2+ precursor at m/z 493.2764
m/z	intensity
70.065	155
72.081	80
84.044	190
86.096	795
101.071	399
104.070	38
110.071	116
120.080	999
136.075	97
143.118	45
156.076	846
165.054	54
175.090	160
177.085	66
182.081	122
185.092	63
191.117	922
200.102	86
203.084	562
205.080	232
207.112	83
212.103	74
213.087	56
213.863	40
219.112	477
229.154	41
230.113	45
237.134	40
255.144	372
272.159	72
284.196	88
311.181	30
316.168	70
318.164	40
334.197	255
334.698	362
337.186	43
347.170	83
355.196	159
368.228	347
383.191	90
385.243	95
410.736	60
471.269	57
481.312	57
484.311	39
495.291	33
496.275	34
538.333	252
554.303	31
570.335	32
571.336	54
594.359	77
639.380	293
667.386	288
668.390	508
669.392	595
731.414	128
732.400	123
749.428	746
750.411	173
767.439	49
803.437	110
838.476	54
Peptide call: FAQTGIIVH
Reliability: firm
Not ruled out: -
Chemical formula: C46H72N12O12; Monoisotopic mass: 984.5393 Da; Mass error: -1.0 ppm; Matched intensity: 61%; Bonds covered: 8 of 8; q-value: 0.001; From protein: Mitochondrial protein C2orf69 (C2orf69, Q8N8R5); Taxon: Homo sapiens; Neutral mass: 984.538 Da
Matched peaks: imm V 72.081; imm Q-17 84.044; imm L/I 86.096; imm Q 101.071; imm H 110.071; imm F 120.080; y1 156.076; a2 191.117; internal AQ 200.102; internal QT-18 212.103; b2 219.112; internal QT 230.113; y2-18 237.134; y2 255.144; internal TGI 272.159; internal GII 284.196; b3 347.170; y3 368.228; internal TGII 385.243; y8-18^2+ 410.736; y4 481.312; y5 538.333; y6 639.380; y7-18 749.428; y7-17 750.411; y7 767.439; y8 838.476

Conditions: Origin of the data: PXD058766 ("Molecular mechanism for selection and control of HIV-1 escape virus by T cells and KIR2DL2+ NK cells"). Species in the dataset: Homo sapiens and Human immunodeficiency virus 1. Sample conditions: strain: CD4.221-C*12:02; material: B lymphoblastoid cells; treatment: HIV-1 NL4-3 infection; genotype: virus wild type; time: 3 days post infection; extract: HLA class I peptides (W6/32 immunoprecipitation); fraction: even fraction pool. Which protease was used? None; the peptides were measured undigested. The peptides were measured on Q Exactive HF.